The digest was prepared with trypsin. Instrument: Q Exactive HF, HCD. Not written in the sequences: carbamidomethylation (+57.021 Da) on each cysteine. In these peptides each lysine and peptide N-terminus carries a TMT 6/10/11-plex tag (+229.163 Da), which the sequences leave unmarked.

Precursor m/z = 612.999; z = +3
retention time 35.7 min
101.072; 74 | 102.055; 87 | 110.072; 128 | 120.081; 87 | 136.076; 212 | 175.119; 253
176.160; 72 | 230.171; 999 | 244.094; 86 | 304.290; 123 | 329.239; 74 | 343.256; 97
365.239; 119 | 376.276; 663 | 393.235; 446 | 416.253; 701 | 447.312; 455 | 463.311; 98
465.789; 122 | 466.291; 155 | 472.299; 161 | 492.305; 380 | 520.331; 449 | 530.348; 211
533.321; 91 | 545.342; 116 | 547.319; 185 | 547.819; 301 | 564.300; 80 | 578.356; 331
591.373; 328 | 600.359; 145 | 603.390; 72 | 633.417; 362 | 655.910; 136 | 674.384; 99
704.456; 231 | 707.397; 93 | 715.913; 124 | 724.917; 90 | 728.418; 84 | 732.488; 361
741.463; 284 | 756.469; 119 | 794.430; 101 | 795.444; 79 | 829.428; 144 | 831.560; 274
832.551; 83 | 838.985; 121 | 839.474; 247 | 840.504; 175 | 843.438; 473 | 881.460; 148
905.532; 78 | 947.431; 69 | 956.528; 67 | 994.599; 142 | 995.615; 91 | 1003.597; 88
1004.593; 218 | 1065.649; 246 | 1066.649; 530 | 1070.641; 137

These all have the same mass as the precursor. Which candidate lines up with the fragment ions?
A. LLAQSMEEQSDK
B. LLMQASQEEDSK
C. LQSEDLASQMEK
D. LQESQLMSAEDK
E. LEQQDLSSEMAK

Candidate E. Totals of matched b and y ions: 2 for A, 3 for B, 2 for C, 3 for D and 12 for E.

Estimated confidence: confident
Fragment ions: 101.072 (Q immonium), 102.055 (E immonium), 230.171 (intact tag), 343.256 (b1), 376.276 (y1), 447.312 (y2), 472.299 (b2), 578.356 (y3), 600.359 (b3), 707.397 (y4), 728.418 (b4), 794.430 (y5), 843.438 (b5), 881.460 (y6), 956.528 (b6)
Probably mixed in: YVVLGSK, 2+, precursor 612.39. Ions: 463.311 (y2), 492.305 (b2), 520.331 (y3), 591.373 (b3), 633.417 (y4), 704.456 (b4), 732.488 (y5)